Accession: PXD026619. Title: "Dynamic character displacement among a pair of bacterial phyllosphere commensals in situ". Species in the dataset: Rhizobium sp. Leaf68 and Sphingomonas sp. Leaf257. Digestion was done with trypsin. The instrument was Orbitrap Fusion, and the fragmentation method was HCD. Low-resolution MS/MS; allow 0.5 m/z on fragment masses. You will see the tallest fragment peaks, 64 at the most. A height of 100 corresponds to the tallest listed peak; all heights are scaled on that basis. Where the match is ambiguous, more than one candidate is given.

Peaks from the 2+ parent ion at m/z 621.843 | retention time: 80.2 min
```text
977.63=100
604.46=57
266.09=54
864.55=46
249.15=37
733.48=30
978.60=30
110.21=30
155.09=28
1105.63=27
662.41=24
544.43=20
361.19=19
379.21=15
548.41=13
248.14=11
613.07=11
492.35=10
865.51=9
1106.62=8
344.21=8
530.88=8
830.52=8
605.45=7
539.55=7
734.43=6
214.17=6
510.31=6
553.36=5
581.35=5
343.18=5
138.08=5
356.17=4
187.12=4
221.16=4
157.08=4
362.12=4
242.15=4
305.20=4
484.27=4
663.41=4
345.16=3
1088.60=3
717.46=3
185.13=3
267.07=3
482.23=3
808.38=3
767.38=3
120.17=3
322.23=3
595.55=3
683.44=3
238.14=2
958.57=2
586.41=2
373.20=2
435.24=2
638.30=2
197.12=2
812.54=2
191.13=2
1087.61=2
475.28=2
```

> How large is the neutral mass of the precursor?
Applying (m/z − 1.00728) × 2 yields 1241.671 Da.

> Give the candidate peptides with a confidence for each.
HQLMAGLGLRF
Posterior probability: 99%
Other contenders: none close

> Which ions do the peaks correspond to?
imm F (120.17); a2 (238.14); b2-H2O (248.14); b2-NH3 (249.15); b2 (266.09); y2-NH3 (305.20); y2 (322.23); b3-H2O (361.19); b3 (379.21); y3 (435.24); y4-NH3 (475.28); a4 (482.23); y4 (492.35); b4 (510.31); b5 (581.35); precursor-H2O++ (613.07); b6 (638.30); y6 (662.41); y6 isotope (663.41); y7 (733.48); b8 (808.38); y8 (864.55); y8 isotope (865.51); y9 (977.63); y9 isotope (978.60); y10-H2O (1087.61); y10-NH3 (1088.60); y10 (1105.63); y10 isotope (1106.62)

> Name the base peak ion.
m/z 977.63 represents y9, namely the last 9 residues (LMAGLGLRF), charge 1+.

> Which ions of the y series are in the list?
y2, y3, y4, y6, y7, y8, y9 and y10.

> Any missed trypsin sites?
No cut occurred after R10, so the count is 1.